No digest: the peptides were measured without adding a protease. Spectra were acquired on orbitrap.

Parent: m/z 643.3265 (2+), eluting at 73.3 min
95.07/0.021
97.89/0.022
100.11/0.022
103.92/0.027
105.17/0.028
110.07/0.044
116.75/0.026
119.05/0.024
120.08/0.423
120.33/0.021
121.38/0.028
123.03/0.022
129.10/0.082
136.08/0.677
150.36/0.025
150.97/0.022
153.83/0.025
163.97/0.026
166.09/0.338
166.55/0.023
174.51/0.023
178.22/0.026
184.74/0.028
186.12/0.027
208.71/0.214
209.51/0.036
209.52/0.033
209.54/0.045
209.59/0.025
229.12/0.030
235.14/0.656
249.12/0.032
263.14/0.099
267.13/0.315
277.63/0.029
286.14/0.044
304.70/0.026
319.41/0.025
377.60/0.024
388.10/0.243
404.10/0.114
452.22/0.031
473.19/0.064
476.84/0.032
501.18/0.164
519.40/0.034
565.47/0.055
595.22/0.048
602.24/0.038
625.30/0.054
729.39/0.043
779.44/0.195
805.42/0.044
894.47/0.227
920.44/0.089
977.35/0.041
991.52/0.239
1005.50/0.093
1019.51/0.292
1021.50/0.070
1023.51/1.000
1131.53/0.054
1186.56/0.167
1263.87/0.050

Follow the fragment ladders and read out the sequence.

The precursor ion (m/z 643.3265, charge 2+) has a neutral mass of 1284.638 Da.

y series, reading in from the C-terminus, initial value water plus a proton (19.018):
y1 166.09: +147.07 = F
y2 267.13: +101.04 = T
y? 779.44: +512.31 = a stretch of undetermined residues
y? 894.47: +115.03 = D
y? 1023.51: +129.04 = E
y? 1186.56: +163.05 = Y
Delta (MH+ - last y): 99.09 = V

b series from the N-terminal end, starting value H+ (1.007):
b2 263.14: +262.13 = perhaps V + Y (order unknown)
b? 920.44: +657.30 = a stretch of undetermined residues
b? 1019.51: +99.07 = V
From the final b ion to the whole peptide (MH+ minus water): 248.13 = perhaps F + T (order unknown)

Given the precursor mass, the b ion at 920.44 and the y ion at 779.44 break bonds that are 413.23 apart: a stretch of undetermined residues

Combined: VYED<gap 413.23>VTF. These steps give only the mass of each gap.

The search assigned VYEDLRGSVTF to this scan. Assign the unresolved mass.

- LRGS: calculated 413.239, observed 413.23
Whole peptide: calculated 1284.635 Da, measured 1284.638.

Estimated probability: 99%
Matched peaks:
120.08 imm F
136.08 imm Y
166.09 y1
229.12 int DL
235.14 a2
249.12 y2-H2O
263.14 b2
267.13 y2
779.44 y7
894.47 y8
920.44 b8
991.52 a9
1005.50 y9-H2O
1019.51 b9
1023.51 y9
1186.56 y10